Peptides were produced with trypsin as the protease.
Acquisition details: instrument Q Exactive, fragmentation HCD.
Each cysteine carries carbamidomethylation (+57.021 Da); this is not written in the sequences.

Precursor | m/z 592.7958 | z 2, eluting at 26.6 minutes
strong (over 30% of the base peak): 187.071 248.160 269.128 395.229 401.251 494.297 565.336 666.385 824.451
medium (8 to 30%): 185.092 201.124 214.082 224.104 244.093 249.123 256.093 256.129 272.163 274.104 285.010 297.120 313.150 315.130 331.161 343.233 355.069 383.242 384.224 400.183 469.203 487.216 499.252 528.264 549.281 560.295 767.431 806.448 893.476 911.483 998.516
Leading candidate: ADSSGTTAVFTK [almost certain, 99%]
PTMs: none
Formula: C50H81N13O20
Precursor mass error: +4.2 ppm
Bond coverage: 9 of 11
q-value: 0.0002
Neutral mass: 1183.577 Da
Explained peaks: 187.071 b2, 248.160 y2, 249.123 int FT, 256.093 b3-H2O, 272.163 int TAV, 274.104 b3, 331.161 int GTTA, 395.229 y3, 494.297 y4, 565.336 y5, 666.385 y6, 767.431 y7, 806.448 y8-H2O, 824.451 y8, 893.476 y9-H2O, 911.483 y9, 998.516 y10